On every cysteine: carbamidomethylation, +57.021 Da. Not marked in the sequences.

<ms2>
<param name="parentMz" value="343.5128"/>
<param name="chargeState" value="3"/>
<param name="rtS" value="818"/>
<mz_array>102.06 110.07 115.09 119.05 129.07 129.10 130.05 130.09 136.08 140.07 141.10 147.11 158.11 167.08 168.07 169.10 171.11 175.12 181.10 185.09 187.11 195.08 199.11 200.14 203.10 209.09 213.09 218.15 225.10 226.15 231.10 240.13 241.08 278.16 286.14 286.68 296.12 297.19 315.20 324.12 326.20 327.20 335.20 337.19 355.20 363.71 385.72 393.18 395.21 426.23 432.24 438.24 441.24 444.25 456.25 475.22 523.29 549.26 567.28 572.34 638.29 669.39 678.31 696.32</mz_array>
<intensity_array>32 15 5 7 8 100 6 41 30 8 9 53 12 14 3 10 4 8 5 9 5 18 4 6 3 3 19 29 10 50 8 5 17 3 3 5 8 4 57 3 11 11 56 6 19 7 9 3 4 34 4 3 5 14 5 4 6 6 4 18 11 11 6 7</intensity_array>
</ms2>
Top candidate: EETPKEPAK, 99%
Modified residues: none
Error: -2.0 ppm
Bond coverage: 7 of 8
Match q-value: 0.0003
Protein's organism: Bacillus amyloliquefaciens
Neutral mass: 1027.517 Da
Order taken from the database: none
Annotation: y1 (147.11), y2 (218.15), y3 (315.20), y3^2+ (158.11), y4 (444.25), y5 (572.34), y5^2+ (286.68), y6 (669.39), y6^2+ (335.20), y7^2+ (385.72), y1-H2O (129.10), y1-NH3 (130.09), y2-H2O (200.14), y3-H2O (297.19), y4-H2O (426.23), y5-NH3^2+ (278.16), y6-H2O^2+ (326.20), y8-H2O^2+ (441.24), b2-H2O (241.08), b5-H2O (567.28), b6-H2O (696.32), a1 (102.06), a2 (231.10), internal PA-CO (141.10), internal PA (169.10), internal TP-CO (171.11), internal TP-H2O (181.10), internal TP (199.11), internal PK (226.15), internal TPK (327.20), internal PKE-H2O (337.19), internal PKE (355.20), internal ETPK (456.25), internal PKEPA (523.29)

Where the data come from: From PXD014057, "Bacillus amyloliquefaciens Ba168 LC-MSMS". In terms of species, the sample is from Bacillus amyloliquefaciens. Sample conditions: strain: Ba168 (CGMCC 6462); material: culture supernatant proteins; medium: inorganic nitrogen medium (glucose, ammonium sulfate); time: 72 h; extract: ammonium sulfate precipitate, tryptic digest. Digestion: trypsin. Source instrument: Q Exactive.